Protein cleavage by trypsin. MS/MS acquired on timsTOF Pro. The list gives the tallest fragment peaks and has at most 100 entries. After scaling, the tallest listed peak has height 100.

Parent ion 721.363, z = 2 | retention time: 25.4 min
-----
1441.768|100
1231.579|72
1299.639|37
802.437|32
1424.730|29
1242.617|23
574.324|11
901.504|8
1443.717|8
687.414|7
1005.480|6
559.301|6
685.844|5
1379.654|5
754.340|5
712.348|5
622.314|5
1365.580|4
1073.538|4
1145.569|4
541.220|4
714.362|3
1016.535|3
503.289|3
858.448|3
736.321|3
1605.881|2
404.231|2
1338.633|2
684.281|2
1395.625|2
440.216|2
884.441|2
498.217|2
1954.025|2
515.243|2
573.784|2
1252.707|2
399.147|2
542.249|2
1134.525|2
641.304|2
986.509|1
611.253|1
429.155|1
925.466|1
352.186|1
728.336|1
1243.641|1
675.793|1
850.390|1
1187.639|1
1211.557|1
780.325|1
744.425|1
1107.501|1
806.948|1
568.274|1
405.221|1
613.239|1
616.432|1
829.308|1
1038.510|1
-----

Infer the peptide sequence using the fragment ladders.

Precursor (2+) at m/z 721.363: neutral mass 1440.711 Da.

y ladder, starting at 19.018 for water plus a proton, read from the C-terminus:
y? 404.231: +385.213 = unidentified residues
y? 503.289: +99.058 = V
y? 574.324: +71.035 = A
y? 687.414: +113.090 = L/I
y? 802.437: +115.023 = D
y? 901.504: +99.067 = V
y? 1016.535: +115.031 = D
y? 1145.569: +129.034 = E
y? 1242.617: +97.048 = P
y? 1299.639: +57.022 = G
Subtract the last y ion from the whole peptide (MH+): 142.08 = perhaps A + A

b fragments, read from the N-terminus, starting with one proton (1.007):
b? 541.220: +540.213 = unidentified residues
b? 1038.510: +497.290 = unidentified residues
Remaining mass between the last b ion and MH+ - H2O: 385.20 = unidentified residues

These singly charged ions give only part of the sequence: (142.08 Da)GPEDVDLAV(385.213 Da). Leu and Ile weigh the same, so both are written L.

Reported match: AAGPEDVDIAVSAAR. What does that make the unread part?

- AA: calculated 142.074, observed 142.08
- SAAR: calculated 385.207, observed 385.213
Whole peptide: calculated 1440.721 Da, measured 1440.711.

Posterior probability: 99%
Ion assignments:
399.147: internal GPED
404.231: y4+
503.289: y5+
541.220: b6+
574.324: y6+
685.844: y14++
687.414: y7+
712.348: precursor-H2O++
802.437: y8+
850.390: b9-H2O+
901.504: y9+
1016.535: y10+
1038.510: b11+
1145.569: y11+
1242.617: y12+
1299.639: y13+